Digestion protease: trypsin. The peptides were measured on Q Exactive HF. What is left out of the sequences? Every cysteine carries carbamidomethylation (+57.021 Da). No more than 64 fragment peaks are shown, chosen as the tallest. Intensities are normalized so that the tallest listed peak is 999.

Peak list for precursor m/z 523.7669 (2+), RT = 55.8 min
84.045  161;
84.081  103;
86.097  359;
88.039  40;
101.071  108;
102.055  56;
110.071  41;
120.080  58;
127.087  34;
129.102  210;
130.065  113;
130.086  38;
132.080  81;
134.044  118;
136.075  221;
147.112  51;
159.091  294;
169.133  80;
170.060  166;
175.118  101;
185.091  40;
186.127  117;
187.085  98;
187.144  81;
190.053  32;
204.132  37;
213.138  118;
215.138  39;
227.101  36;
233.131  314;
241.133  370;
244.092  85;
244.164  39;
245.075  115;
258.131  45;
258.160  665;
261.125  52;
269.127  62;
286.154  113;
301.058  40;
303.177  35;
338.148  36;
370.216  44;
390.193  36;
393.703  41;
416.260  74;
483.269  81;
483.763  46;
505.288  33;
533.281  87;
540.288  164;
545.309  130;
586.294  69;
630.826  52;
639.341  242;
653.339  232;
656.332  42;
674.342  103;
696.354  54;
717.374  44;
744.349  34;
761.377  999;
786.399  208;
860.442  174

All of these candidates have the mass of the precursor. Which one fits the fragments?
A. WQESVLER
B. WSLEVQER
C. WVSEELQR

Choice C, WVSEELQR. b and y ions matched to peaks: 2 for A, 2 for B and 9 for C.

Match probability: 99%
Peak annotations:
ion	m/z
y6	761.38
a2	258.16
Imm-L/I	86.10
Imm-W	159.09
y7	860.44
Imm-E-H2O	84.05
y4	545.31
b2	286.15
Imm-Q	101.07
y5	674.34
y1	175.12
y3	416.26
Imm-E	102.06
y5-H2O	656.33
y2	303.18
b6	744.35